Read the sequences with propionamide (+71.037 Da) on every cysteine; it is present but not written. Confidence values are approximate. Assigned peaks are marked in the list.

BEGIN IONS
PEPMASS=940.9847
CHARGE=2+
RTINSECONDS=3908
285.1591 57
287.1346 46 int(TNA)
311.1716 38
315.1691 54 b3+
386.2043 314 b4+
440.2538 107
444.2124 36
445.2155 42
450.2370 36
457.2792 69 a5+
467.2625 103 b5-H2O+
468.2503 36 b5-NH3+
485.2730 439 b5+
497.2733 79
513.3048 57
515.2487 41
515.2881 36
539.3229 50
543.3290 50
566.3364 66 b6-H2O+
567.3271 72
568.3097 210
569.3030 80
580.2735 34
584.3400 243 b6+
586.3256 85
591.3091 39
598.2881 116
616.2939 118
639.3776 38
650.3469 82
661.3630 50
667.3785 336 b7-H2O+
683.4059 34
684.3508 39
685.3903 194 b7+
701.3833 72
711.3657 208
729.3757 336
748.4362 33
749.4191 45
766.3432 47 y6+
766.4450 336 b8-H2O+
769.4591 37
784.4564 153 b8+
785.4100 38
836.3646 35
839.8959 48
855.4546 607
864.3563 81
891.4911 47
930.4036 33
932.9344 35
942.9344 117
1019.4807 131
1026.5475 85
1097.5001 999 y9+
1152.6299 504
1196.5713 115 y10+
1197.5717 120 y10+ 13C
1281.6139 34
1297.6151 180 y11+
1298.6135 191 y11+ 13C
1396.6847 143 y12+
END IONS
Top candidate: VTNAVVTVPAYFNDSQR (probable)
Elemental formula: C83H129N23O27
Mass error: +6.4 ppm
Explained intensity: 50%
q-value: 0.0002
From protein: Heat shock cognate 71 kDa protein (HSPA8, P11142)
Protein positions: 139-155
Neutral mass: 1879.955 Da

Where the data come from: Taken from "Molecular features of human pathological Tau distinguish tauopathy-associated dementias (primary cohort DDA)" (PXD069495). The material is from Homo sapiens. Conditions of this sample: material: cerebral cortex; clinical group: Alzheimer disease; extract: sarkosyl-insoluble fraction. The proteins had been digested by trypsin. Acquisition instrument: timsTOF Pro.